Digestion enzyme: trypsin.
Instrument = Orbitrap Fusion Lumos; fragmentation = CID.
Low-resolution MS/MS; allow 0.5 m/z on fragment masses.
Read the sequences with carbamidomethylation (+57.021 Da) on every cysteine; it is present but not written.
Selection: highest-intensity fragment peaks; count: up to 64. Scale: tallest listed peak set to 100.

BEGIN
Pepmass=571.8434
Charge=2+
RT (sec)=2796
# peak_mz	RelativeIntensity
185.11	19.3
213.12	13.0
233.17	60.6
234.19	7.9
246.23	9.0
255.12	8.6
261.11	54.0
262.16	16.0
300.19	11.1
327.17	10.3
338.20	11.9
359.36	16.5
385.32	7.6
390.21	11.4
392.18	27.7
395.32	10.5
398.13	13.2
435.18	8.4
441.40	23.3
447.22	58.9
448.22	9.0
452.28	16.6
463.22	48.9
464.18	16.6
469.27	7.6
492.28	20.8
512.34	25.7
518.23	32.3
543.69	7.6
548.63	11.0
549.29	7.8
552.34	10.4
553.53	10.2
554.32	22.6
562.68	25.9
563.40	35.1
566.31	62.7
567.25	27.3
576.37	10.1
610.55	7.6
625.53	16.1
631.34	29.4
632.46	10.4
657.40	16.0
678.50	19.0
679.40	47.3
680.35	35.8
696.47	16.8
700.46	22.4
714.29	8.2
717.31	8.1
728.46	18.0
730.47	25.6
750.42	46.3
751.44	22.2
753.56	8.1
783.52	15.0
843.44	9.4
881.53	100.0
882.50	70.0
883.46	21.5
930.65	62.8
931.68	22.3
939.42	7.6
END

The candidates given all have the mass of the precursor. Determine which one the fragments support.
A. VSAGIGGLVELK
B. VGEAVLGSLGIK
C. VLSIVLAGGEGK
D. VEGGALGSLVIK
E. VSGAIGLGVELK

The peptide is VLSIVLAGGEGK (C).

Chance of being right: 98%
Marked peaks: 930.65: y10, 447.22: y5, 518.23: y6, 631.34: y7, 512.34: b5, 730.47: y8, 931.68: y10+i, 185.11: a2, 678.50: b7-H2O, 696.47: b7, 625.53: b6, 213.12: b2, 390.21: y4, 300.19: b3, 395.32: b4-H2O, 632.46: y7+i, 843.44: y9, 448.22: y5+i, 753.56: b8, 939.42: b10, 385.32: a4